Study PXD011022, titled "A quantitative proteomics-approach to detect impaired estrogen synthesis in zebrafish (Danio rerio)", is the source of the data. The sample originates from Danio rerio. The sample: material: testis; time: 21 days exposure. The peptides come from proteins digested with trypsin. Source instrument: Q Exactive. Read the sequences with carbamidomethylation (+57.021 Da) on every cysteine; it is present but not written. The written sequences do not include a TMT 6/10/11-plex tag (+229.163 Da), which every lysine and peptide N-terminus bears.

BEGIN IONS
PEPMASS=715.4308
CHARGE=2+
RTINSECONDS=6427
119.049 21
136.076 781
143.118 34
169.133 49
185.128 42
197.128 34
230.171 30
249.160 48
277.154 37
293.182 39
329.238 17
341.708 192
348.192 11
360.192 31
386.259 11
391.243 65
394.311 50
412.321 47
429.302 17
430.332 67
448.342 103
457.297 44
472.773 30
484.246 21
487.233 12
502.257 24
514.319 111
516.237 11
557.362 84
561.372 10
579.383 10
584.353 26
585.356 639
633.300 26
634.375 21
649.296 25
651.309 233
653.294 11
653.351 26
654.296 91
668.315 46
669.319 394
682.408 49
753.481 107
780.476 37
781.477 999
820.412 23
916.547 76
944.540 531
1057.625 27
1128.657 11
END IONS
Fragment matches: 916.547 -> y9; 329.238 -> b1; 386.259 -> b2; 457.297 -> b3; 514.319 -> b4; 585.356 -> b5; 682.408 -> b6; 781.477 -> b7; 944.540 -> b8; 1057.625 -> b9; 1128.657 -> b10; 429.302 -> a3; 557.362 -> a5; 753.481 -> a7; 169.133 -> int PV-CO; 185.128 -> int LA; 197.128 -> int PV; 249.160 -> int YL-CO; 277.154 -> int YL; 348.192 -> int YLA; 360.192 -> int PVY; 136.076 -> Y immonium; 230.171 -> whole tag
Top hit: VGAGAPVYLAAVL
Assignment confidence: 99%
Modified residues: only the fixed ones; Molecular formula: C65[13C]4H113N14[15N]O17; Calculated mass: 1428.8543 Da; Precursor error: -5.1 ppm; Matched intensity: 69%; Cleavages seen: 10 of 12; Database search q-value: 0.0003; Residues whose order the peaks leave open: A11-L13